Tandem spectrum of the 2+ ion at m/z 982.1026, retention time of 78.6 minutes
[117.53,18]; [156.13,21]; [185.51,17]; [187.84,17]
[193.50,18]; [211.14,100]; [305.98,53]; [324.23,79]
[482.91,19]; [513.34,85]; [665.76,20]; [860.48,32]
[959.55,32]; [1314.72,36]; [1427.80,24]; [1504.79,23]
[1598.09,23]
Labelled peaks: y5 = 513.34; y8 +FAE = 860.48; y9 +V = 959.55; y12 +NQL = 1314.72; y13 +L = 1427.80
Best hit: LVPLLLNQLVFAEPVAVK
Estimated probability: 90%
PTMs: none
Calculated mass: 1962.1918 Da
Precursor error: -0.6 ppm
Matched intensity: 34%
Bonds covered: 5 of 17
Source protein: Protein-associating with the carboxyl-terminal domain of ezrin (SCYL3, Q8IZE3)
Organism: Homo sapiens
Order taken from the database: L1-L5, N7-L9, F11-E13, P14-K18

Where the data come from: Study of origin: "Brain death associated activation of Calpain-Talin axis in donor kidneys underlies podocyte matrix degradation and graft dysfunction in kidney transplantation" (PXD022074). Origin (species): Homo sapiens. Recorded for this sample: run type: fraction series; material: kidney cortex biopsy, pooled; fraction: gel slice 09. The digest was prepared with trypsin. Analysis was carried out on Q Exactive HF.